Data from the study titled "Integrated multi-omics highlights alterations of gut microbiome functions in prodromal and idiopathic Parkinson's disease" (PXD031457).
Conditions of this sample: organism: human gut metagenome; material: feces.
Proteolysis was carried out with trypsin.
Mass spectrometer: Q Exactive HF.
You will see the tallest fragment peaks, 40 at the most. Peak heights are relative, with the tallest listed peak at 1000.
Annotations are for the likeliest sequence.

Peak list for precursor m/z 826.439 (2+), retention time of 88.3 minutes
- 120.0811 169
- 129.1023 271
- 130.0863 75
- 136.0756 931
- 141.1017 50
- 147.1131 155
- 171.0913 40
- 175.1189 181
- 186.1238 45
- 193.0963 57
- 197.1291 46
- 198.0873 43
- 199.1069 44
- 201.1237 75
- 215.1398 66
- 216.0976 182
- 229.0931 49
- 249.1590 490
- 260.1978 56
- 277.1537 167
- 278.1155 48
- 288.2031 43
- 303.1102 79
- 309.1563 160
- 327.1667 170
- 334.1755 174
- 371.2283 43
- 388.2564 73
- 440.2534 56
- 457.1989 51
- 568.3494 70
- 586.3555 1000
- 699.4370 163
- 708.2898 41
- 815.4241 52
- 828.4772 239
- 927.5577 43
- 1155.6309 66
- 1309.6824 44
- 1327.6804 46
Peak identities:
y1	147.1131
y2	260.1978
y3	388.2564
y5	586.3555
y6	699.4370
y7	828.4772
y8	927.5577
y10	1155.6309
b2	277.1537
b3	334.1755
y1-18	129.1023
y1-17	130.0863
y3-17	371.2283
y5-18	568.3494
b6-17	708.2898
a2	249.1590
internal-PT	199.1069
internal-NN	229.0931
internal-YN	278.1155
internal-PTQ-18	309.1563
internal-PTQ	327.1667
internal-IPTQ	440.2534
internal-NNVE	457.1989
imm. Y	136.0756
ID: IYGYNNVEIPTQLK - 0.99
Elemental formula: C76H118N18O23
Intensity explained: 79%
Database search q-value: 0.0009
Stretches of unproven order: I1-Y2, P10-T11